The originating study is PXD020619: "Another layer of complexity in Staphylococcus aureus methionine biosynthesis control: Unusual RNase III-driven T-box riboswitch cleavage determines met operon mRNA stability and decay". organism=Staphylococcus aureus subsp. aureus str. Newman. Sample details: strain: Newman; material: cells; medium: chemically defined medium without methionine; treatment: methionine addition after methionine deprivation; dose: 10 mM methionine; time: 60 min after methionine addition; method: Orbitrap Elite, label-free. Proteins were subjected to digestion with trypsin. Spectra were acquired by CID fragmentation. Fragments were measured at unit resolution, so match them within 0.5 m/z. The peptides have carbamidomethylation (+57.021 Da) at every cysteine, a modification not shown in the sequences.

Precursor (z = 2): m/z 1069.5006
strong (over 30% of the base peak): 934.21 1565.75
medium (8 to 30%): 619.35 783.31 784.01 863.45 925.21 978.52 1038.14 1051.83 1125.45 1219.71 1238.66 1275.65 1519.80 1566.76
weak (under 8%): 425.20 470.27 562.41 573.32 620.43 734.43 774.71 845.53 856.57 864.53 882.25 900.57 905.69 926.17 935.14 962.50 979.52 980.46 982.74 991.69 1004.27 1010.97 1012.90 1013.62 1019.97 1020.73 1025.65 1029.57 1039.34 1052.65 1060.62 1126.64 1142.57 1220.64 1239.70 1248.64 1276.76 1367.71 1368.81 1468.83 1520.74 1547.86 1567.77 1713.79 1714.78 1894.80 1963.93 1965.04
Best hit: VGDGPFPTELFDEDGHHIR
How sure: high, 99%
Other contenders: n/a
Mods: none | Theoretical neutral mass: 2136.9865 Da | Mass error: +0.1 ppm | Cleavages seen: 15 of 18 | Protein's organism: Staphylococcus aureus | Precursor neutral mass: 2136.987 Da
Interpreted peaks:
y16++: 934.21
y13: 1565.75
y13 isotope: 1566.76
y16-H2O++: 925.21
y7: 863.45
y5: 619.35
y10: 1238.66
y9: 1125.45
y13++: 783.31
y8: 978.52
b14: 1519.80
b12: 1275.65
y17++: 991.69
y15++: 905.69
y10 isotope: 1239.70
y7 isotope: 864.53
y11: 1367.71
y9 isotope: 1126.64
b14 isotope: 1520.74
y5 isotope: 620.43
y6: 734.43
prec-H2O++: 1060.62
b16 isotope: 1714.78
y11 isotope: 1368.81
y3: 425.20
b16: 1713.79
y8 isotope: 979.52
b12 isotope: 1276.76
y13-H2O: 1547.86
b6: 573.32
b10: 1013.62
y12: 1468.83
y18++: 1019.97
b9: 900.57
y7-H2O: 845.53
b11-H2O: 1142.57
y4: 562.41